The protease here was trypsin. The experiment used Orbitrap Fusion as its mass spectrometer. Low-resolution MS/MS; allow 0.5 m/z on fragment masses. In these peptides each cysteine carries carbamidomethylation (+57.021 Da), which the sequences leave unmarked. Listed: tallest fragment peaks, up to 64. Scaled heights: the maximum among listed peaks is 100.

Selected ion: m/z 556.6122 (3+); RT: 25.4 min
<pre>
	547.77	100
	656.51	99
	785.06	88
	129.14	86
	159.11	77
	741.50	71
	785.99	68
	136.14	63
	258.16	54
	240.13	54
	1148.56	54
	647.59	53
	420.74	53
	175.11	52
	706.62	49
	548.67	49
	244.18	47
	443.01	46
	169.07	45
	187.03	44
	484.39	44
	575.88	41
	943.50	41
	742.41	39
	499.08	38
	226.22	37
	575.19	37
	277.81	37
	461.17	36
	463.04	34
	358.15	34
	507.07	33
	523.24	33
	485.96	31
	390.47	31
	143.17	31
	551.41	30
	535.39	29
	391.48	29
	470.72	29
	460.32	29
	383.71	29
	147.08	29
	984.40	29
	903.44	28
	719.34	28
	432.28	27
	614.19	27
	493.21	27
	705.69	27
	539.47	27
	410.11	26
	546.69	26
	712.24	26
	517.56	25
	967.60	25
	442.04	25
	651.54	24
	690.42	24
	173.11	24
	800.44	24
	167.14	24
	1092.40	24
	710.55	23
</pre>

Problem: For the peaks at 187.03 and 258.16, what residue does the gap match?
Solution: A residue mass of 71.04, that of alanine (A), matches the observed gap of 71.13.

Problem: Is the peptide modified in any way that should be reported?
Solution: The answer is no.

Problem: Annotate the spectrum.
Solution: 147.08 (y1 +K); 551.41 (y4 +EQF); 903.44 (y7 +SKH); 546.69 (y9^2 +GM); 1148.56 (y10 +G); 575.19 (y10^2); 656.51 (y11^2 +Y); 705.69 (y12^2 +V); 741.50 (y13^2 +A); 785.06 (y14^2 +S); 187.03 (b2 +VS); 258.16 (b3 +A); 129.14 (y1-H2O); 159.11 (a2); 136.14 (imm. Y)

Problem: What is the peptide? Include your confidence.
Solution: VSAVYGGMSKHEQFK
Confidence: 99%
Close rivals: -

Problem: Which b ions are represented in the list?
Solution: b2 and b3.